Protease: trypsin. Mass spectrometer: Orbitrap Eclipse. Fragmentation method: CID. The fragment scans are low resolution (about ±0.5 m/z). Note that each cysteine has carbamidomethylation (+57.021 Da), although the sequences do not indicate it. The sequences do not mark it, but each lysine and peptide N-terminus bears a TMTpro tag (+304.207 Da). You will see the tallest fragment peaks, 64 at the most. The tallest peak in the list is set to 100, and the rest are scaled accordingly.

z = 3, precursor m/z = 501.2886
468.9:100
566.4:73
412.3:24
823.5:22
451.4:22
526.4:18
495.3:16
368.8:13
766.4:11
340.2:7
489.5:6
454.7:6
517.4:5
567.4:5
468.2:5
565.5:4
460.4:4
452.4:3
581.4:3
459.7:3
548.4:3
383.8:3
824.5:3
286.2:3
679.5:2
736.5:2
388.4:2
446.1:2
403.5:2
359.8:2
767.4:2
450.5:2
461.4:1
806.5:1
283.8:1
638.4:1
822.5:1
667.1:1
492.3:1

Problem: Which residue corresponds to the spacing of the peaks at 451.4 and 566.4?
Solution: Gap of 115.0 observed, consistent with residue mass 115.0 for aspartate (D).

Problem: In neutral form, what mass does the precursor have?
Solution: The value is 1500.844 Da, the product of (m/z − 1.00728) and 3.

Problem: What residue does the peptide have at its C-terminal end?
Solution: K = lysine.

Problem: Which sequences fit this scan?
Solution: FEGQGLDK
How sure: near certain, 99%

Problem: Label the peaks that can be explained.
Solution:
468.9,b6(2+)
566.4,y2
412.3,b5(2+)
823.5,b5
451.4,y1
495.3,precursor-18(3+)
368.8,y4(2+)
766.4,b4
567.4,y2 M+1
581.4,b2
548.4,y2-18
383.8,b4(2+)
824.5,b5 M+1
679.5,y3
736.5,y4
767.4,b4 M+1
638.4,b3

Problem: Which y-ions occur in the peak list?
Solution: y1, y2, y3 and y4.